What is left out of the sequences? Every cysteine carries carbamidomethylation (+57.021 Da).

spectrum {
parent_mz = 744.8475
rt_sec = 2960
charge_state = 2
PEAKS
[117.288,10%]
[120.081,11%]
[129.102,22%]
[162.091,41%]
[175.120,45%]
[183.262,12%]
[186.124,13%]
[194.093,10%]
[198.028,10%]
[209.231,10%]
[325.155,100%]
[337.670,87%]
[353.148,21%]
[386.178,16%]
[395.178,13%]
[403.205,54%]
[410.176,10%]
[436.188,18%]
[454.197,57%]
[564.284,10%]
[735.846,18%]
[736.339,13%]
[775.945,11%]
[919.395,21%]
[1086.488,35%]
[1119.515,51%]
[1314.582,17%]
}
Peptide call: (+26.02)-YYTVFDRDNNR, 85%; alternatively other, 15%
Share of listed intensity explained: 84%; Source protein: Cathepsin D (CTSD, P07339); Location: 393-403; Order not fixed by the main ion series: Y1-Y2, V4-F5, R7-D8
Identified fragments:
175.12	y1 +R
403.21	y3 +NN
337.67	y5^2 +RD
395.18	y6^2 +D
353.15	b2 +(+26.02)-YY
454.20	b3 +T
1086.49	b8
1314.58	b10 +NN
386.18	y3-NH3
919.40	y7-NH3
1119.52	y9-NH3
436.19	b3-H2O
162.09	a1
325.16	a2
735.85	precursor-H2O^2
736.34	precursor-NH3^2
120.08	F immonium

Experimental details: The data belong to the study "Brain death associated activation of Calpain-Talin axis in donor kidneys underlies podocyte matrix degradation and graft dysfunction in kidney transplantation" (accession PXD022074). Derived from Homo sapiens. Recorded for this sample: run type: fraction series; material: kidney cortex biopsy, pooled; fraction: gel slice 18. Protease used: trypsin. Tandem mass spectra were obtained on Q Exactive HF.